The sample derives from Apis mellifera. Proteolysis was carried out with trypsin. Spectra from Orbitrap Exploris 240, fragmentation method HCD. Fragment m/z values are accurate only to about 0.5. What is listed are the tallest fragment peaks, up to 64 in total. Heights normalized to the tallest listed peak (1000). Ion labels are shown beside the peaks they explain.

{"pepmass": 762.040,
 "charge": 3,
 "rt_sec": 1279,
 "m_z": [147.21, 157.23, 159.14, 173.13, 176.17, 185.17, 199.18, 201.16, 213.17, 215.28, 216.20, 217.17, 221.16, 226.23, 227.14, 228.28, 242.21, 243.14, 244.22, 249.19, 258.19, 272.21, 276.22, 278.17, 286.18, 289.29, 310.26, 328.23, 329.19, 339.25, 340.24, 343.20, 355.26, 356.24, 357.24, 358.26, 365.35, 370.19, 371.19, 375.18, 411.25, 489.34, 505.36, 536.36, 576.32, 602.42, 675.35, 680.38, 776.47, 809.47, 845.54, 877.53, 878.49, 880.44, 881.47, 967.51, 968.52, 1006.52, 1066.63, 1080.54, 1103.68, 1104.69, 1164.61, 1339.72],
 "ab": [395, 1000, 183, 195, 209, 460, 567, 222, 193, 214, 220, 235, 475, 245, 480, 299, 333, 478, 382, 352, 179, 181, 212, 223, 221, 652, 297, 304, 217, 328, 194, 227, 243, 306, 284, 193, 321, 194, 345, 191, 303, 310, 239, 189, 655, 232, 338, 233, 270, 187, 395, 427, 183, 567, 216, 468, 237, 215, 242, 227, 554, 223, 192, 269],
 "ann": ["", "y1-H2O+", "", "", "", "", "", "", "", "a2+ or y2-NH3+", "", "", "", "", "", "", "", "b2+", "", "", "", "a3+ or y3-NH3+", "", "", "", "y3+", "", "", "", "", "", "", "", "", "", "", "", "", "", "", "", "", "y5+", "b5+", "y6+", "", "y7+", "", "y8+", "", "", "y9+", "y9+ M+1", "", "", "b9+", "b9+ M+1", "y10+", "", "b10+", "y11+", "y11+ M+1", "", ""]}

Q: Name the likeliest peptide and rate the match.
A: LEGVHNSTEITPETTVATDGGR
Confidence: 99%

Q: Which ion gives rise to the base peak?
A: What appears at m/z 157.23 is y1-H2O+, namely the last residue (R), charge 1+ after loss of water.

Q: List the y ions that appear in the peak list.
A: y3, y5, y6, y7, y8, y9, y10 and y11.

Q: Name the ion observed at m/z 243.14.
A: Peak m/z 243.14 -> b2+: the first 2 residues (LE), charge 1+.

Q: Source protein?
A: SEC23-interacting protein isoform X1 (LOC408607, A0A7M7GK08), residues 796 to 817.